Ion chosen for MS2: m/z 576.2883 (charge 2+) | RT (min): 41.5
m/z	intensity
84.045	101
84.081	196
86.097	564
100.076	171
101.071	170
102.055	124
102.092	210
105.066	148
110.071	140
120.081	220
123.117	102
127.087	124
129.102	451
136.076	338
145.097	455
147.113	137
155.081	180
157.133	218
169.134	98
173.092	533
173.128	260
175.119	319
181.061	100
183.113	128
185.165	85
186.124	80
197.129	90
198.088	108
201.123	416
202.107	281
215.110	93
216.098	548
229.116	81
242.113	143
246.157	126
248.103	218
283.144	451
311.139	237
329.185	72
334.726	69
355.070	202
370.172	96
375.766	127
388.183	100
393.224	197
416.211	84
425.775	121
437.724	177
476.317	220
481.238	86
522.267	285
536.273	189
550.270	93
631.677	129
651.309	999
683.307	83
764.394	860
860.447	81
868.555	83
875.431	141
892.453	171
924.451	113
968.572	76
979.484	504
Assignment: ATSQIEEFAR
Posterior probability: 99%
Calculated mass: 1150.5619 Da
Error: +0.2 ppm
Protein match: Catalase (CAT, D7G1K9)
Location: 6-15
Protein's organism: Ectocarpus siliculosus
Measured neutral mass: 1150.562 Da
Stretches of unproven order: A1-T2
Annotation: 651.31 y5, 764.39 y6, 86.10 imm(L/I), 216.10 int SQ, 173.09 b2, 979.48 y8, 145.10 a2, 175.12 y1, 522.27 y4, 120.08 imm(F), 393.22 y3, 155.08 b2-H2O, 437.72 y7-H2O²⁺, 892.45 y7, 101.07 imm(Q), 242.11 b3-H2O, 875.43 y7-NH3, 246.16 y2, 102.06 imm(E), 198.09 int SQ-H2O, 84.05 imm(E-H2O), 388.18 b4, 370.17 b4-H2O, 481.24 y8-H2O²⁺

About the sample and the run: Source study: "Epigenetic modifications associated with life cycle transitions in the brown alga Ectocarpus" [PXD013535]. The origin of the sample is Ectocarpus siliculosus. Sample conditions: strain: Ec32; material: histones from isolated nuclei; extract: acid-extracted histones, SDS-PAGE gel band, protease digest. The digesting enzyme was trypsin. Data were collected with HCD fragmentation on Q Exactive HF-X.